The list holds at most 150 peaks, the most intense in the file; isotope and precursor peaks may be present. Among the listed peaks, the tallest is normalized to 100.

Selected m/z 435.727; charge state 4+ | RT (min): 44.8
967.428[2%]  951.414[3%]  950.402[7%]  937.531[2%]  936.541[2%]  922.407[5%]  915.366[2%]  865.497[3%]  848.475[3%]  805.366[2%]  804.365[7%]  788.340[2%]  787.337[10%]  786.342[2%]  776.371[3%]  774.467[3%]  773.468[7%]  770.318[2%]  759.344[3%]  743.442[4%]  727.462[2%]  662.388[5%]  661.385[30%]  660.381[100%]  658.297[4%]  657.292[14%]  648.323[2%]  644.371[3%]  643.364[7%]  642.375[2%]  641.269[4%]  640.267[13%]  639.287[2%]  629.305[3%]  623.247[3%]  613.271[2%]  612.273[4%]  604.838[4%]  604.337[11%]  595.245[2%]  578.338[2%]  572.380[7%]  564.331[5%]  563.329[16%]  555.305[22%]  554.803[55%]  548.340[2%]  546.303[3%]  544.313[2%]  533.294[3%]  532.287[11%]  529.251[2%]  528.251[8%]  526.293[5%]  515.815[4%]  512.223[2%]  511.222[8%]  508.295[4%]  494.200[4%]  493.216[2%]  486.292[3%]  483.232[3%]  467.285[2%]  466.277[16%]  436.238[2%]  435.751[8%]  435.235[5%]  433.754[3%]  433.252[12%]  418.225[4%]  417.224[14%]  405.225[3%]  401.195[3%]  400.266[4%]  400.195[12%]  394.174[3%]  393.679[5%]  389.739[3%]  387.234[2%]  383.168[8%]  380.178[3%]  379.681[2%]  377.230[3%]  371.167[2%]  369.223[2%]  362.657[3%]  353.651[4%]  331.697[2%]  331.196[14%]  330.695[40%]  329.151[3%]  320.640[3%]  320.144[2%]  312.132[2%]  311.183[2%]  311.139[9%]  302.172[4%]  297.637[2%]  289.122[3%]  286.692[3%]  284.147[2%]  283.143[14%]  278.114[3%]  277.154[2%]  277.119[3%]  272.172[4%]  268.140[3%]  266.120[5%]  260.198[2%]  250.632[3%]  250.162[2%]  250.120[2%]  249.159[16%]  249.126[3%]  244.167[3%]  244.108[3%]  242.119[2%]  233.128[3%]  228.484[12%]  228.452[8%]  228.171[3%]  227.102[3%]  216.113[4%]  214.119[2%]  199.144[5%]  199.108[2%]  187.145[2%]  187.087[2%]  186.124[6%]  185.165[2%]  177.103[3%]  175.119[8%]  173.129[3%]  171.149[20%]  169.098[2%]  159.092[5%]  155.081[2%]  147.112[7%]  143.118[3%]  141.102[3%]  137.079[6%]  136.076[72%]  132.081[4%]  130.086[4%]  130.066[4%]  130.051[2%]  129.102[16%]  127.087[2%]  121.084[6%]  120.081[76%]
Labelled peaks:
imm(F) 120.081
imm(F) isotope 121.084
y1-18 129.102
y1-17 130.086
imm(Y) 136.076
imm(Y) isotope 137.079
y1 147.112
y2 244.167
internal-YI-28 249.159
internal-YI-28 isotope 250.162
b2-17 268.140
internal-EF 277.119
internal-YI 277.154
internal-FY-28 283.143
internal-FY-28 isotope 284.147
internal-FY 311.139
b5-18^2+ 320.144
b5-17^2+ 320.640
b5^2+ 329.151
y5^2+ 330.695
y5^2+ isotope 331.196
y5^2+ 2nd isotope 331.697
b3-17 383.168
y6^2+ 387.234
b6-18^2+ 393.679
b6-17^2+ 394.174
b3 400.195
y3 400.266
b3 isotope 401.195
internal-PYR 417.224
internal-PYR isotope 418.225
b4-17 511.222
b4-17 isotope 512.223
b4 528.251
b4 isotope 529.251
y4-17 546.303
y4 563.329
y4 isotope 564.331
b5-18 639.287
b5-17 640.267
b5-17 isotope 641.269
b5 657.292
b5 isotope 658.297
y5 660.381
y5 isotope 661.385
y5 2nd isotope 662.388
y6 773.468
y6 isotope 774.467
a6 776.371
b6-17 787.337
b6-17 isotope 788.340
b6 804.365
b6 isotope 805.366
b7-17 950.402
b7-17 isotope 951.414
b7 967.428
Candidate peptides:
1. QRDQEFYIPYRPK | 99%
Chemical formula: C80H118N22O22; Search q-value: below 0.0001; Protein's organism: Homo sapiens; Order taken from the database: Q1-D3

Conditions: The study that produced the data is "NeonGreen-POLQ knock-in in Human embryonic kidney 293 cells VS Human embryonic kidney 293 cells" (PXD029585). Taxon: Homo sapiens. Nuclear extracts (5 mg) immunoprecipitated with mNeonGreen-Trap magnetic agarose beads, on-bead trypsin/LysC digestion, C18 StageTip desalting; label-free nanoLC-MS/MS on Orbitrap Exploris 480. Recorded for this sample: strain: HEK-293T; material: nuclear extract; extract: mNeonGreen-Trap immunoprecipitation. Proteins were digested with trypsin. Run on Orbitrap Exploris 480, fragmented with HCD.